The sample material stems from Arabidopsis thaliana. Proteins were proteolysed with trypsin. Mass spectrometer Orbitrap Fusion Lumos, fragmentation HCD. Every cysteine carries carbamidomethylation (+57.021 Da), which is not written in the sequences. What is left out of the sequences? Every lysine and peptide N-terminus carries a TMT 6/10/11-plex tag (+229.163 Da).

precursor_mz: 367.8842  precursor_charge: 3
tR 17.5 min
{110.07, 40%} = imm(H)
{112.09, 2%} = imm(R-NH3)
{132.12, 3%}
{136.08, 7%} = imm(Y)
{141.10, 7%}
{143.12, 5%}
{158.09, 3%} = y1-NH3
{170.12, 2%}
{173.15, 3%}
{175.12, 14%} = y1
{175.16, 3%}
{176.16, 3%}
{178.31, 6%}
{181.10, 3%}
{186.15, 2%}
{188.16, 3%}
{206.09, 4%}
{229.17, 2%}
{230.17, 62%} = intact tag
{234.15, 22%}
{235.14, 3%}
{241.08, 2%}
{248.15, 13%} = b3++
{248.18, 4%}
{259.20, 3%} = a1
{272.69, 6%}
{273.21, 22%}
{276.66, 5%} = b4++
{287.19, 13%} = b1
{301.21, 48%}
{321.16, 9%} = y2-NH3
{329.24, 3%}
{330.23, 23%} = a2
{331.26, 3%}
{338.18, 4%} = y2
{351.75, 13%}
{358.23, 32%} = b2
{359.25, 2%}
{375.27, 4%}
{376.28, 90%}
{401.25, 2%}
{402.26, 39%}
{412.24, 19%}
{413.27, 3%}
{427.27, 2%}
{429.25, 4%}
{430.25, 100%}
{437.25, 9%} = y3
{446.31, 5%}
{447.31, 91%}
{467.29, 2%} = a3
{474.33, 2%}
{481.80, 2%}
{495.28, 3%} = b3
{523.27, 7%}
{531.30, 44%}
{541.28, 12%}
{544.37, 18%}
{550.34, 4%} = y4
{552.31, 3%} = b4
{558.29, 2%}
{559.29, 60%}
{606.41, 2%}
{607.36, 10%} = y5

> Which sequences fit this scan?
* GAHGIVYR, 0.99

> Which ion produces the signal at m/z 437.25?
mz=437.25; ion=y3; description=the last 3 residues (VYR), charge 1+

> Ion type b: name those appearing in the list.
b1, b2, b3 and b4.

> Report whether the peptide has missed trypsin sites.
None present.